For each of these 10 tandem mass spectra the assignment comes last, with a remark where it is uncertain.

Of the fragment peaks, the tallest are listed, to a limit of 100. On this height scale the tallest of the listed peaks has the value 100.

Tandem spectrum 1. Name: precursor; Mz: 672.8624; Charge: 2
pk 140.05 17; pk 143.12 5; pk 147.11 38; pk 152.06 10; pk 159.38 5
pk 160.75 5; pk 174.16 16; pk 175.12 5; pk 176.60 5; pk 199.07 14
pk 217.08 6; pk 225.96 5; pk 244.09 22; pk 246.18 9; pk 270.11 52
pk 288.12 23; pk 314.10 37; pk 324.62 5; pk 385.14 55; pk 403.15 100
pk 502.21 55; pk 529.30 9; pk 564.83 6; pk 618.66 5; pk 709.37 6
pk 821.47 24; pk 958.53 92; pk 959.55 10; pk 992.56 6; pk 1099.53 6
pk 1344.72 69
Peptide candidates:
  DTAVHELYGLVK [near certain]
Mass error: +1.3 ppm
Backbone bonds with an ion: 6 of 11
Matched peaks: 958.53 (y8), 270.11 (b3-18), 147.11 (y1), 821.47 (y7), 288.12 (b3), 199.07 (b2-18), 246.18 (y2), 529.30 (y9^2+), 1099.53 (b10), 217.08 (b2), 564.83 (y10^2+)

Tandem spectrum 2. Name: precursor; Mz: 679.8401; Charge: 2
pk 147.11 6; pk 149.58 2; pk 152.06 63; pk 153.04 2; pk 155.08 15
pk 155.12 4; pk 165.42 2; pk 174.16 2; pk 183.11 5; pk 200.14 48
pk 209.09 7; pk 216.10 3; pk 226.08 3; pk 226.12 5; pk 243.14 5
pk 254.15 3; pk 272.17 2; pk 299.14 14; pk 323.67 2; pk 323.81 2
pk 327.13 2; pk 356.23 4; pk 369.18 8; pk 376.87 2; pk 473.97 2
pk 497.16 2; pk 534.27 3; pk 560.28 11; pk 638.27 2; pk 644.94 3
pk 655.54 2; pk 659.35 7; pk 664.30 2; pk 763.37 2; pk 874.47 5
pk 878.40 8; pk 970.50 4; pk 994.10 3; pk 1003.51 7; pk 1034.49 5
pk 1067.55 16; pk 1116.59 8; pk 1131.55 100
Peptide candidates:
  NIPGVDVM[+15.9949]NVER [very likely]
Mass error: -0.3 ppm
Backbone bonds with an ion: 5 of 11
Matched peaks: 1131.55 (y10), 200.14 (a2), 1067.55 (y10-64), 155.08 (int. PG), 878.40 (y7), 369.18 (int. PGVD), 1034.49 (y9), 970.50 (y9-64), 254.15 (int. PGV), 664.30 (y5), 763.37 (y6)

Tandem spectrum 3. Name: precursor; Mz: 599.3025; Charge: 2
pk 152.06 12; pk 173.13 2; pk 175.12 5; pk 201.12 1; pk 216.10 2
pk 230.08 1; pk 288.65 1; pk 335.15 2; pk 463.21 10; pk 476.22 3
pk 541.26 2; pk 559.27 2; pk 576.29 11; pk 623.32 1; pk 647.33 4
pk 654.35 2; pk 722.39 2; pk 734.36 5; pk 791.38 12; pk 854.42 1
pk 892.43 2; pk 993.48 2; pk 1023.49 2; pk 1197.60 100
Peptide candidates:
  GRFDVATFER [very likely]
Mass error: -2.8 ppm
Backbone bonds with an ion: 3 of 9
Matched peaks: 1197.60 (p), 175.12 (y1), 476.22 (b4), 722.39 (y6), 1023.49 (b9), 623.32 (y5)

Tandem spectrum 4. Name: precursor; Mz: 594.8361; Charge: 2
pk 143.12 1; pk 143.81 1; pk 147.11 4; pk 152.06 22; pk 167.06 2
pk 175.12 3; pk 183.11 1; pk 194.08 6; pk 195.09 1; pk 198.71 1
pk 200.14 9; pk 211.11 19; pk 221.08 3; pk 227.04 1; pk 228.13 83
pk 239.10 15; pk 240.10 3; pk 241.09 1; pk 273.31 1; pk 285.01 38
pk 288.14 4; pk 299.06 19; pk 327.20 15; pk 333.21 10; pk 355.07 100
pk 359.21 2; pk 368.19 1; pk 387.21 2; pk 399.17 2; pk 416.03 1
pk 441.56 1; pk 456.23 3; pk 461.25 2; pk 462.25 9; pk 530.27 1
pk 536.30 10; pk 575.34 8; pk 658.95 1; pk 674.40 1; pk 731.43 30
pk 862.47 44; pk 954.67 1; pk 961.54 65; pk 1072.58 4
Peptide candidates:
  VQVMGVIESVK [near certain]
Mass error: -0.6 ppm
Backbone bonds with an ion: 7 of 10
Matched peaks: 228.13 (b2), 961.54 (y9), 862.47 (y8), 731.43 (y7), 211.11 (b2-17), 327.20 (b3), 333.21 (y3), 536.30 (y10-18^2+), 200.14 (a2), 462.25 (y4), 575.34 (y5), 288.14 (int. VMG), 147.11 (y1), 1072.58 (y10-17)

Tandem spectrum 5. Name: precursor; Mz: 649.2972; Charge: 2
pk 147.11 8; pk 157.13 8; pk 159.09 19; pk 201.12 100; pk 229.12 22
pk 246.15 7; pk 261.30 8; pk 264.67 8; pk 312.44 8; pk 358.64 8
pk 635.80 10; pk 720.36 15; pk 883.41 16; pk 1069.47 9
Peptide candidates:
  DLADYGWAC[+57.0215]VK [very likely]
Mass error: -0.8 ppm
Backbone bonds with an ion: 3 of 10
Matched peaks: 201.12 (a2), 229.12 (b2), 159.09 (W immonium), 883.41 (y7), 1069.47 (y9), 147.11 (y1)

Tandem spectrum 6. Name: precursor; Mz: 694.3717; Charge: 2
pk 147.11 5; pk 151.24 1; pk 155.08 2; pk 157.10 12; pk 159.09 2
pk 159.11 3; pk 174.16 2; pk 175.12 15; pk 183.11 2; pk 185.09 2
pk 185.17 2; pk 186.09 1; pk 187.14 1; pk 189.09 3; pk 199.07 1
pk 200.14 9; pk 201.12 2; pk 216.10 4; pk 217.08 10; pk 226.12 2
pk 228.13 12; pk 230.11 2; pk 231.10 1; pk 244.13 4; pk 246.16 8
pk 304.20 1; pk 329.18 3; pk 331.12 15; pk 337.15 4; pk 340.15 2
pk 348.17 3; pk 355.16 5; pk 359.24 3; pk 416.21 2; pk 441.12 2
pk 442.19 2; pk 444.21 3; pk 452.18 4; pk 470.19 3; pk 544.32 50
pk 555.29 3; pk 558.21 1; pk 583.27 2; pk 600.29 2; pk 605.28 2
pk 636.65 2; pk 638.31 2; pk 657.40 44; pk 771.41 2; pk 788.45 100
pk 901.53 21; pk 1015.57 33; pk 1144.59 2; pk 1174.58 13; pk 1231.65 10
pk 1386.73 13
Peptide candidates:
  GVSENIMLGQLAR [near certain]
Mass error: -0.1 ppm
Backbone bonds with an ion: 10 of 12
Matched peaks: 788.45 (y7), 544.32 (y5), 657.40 (y6), 1015.57 (y9), 901.53 (y8), 175.12 (y1), 331.12 (int. SEN), 157.10 (b2), 228.13 (int. NI), 217.08 (int. SE), 1231.65 (y11), 200.14 (int. NI-28), 246.16 (y2), 355.16 (b4-18), 244.13 (b3), 470.19 (b5-17), 444.21 (int. SENI), 359.24 (y3), 189.09 (int. SE-28), 226.12 (b3-18), 583.27 (b6-17), 600.29 (b6), 199.07 (int. SE-18), 186.09 (int. GQ)

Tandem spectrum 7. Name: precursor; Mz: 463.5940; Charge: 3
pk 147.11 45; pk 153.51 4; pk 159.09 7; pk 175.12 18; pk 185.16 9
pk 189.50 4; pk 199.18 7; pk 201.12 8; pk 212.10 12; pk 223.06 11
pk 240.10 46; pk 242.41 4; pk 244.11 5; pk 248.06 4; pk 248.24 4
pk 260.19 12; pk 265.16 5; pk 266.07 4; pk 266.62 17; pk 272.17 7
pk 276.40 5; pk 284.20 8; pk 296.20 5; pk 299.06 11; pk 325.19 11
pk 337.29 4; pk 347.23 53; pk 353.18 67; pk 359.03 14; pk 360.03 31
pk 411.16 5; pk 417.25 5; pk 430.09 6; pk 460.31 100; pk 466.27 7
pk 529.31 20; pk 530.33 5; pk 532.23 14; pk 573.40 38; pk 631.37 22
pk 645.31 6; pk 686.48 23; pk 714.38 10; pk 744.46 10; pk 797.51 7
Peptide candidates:
  RC[+57.0215]NTLITLIER [very likely]
Mass error: -0.3 ppm
Backbone bonds with an ion: 6 of 10
Matched peaks: 631.37 (y5), 175.12 (y1), 266.62 (b4^2+), 532.23 (b4), 744.46 (y6), 645.31 (b5), 530.33 (y4), 417.25 (y3)

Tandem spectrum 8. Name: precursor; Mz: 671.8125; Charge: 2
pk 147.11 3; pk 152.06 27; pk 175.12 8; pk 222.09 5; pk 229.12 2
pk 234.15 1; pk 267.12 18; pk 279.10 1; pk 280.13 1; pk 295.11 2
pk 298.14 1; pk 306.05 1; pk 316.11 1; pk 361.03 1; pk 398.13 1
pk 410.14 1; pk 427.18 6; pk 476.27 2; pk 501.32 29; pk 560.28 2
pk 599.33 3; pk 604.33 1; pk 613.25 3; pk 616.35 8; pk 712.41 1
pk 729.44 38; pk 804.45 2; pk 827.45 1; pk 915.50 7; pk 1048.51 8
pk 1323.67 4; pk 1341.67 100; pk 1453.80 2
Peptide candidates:
  MYDESLQEISK [very likely]
Mass error: -1.3 ppm
Backbone bonds with an ion: 7 of 10
Matched peaks: 267.12 (a2), 1048.51 (y9), 147.11 (y1), 295.11 (b2), 804.45 (y7), 476.27 (y4), 410.14 (b3), 604.33 (y5), 234.15 (y2)

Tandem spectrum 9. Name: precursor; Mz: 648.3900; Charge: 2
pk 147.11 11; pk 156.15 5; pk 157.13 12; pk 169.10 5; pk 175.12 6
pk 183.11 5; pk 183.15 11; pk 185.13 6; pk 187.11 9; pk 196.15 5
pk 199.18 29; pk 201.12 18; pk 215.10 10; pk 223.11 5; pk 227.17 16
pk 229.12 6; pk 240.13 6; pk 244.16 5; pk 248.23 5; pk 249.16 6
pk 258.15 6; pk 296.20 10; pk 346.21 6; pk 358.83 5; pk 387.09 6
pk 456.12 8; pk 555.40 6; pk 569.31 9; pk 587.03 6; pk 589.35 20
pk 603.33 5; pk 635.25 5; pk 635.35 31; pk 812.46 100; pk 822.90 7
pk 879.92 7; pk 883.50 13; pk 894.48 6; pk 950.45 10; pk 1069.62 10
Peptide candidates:
  ILSVAPPLFNPK [toss-up]
  LLSVAPPLFNPK [toss-up]
Leucine and isoleucine cannot be told apart here.
Matched peaks (top candidate): 812.46 (y7), 199.18 (a2), 201.12 (int. LS), 227.17 (b2), 883.50 (y8), 147.11 (y1), 296.20 (b3-18), 569.31 (int. PPLFN), 187.11 (int. SV), 258.15 (int. SVA), 240.13 (int. SVA-18), 183.11 (int. LS-18), 244.16 (y2), 169.10 (int. AP)

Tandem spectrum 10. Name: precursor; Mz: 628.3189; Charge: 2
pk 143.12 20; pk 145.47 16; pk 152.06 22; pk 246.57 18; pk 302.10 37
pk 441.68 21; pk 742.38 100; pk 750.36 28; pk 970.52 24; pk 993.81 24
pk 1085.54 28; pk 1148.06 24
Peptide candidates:
  VADDLFGYSIR [very likely]
Mass error: -1.0 ppm
Backbone bonds with an ion: 3 of 10
Matched peaks: 742.38 (y6), 302.10 (int. ADD), 1085.54 (y9), 970.52 (y8), 143.12 (a2)

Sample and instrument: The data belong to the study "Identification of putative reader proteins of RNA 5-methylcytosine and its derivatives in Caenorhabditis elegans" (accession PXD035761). The sample is from Caenorhabditis elegans. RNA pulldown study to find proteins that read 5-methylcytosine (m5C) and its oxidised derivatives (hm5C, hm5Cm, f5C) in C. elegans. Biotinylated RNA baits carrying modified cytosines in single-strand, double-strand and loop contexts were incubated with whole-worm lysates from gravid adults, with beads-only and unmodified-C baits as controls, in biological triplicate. The proteins had been digested by trypsin. Acquisition instrument: Q Exactive. Fragments with a clear isotope pattern were recalculated as singly charged ions.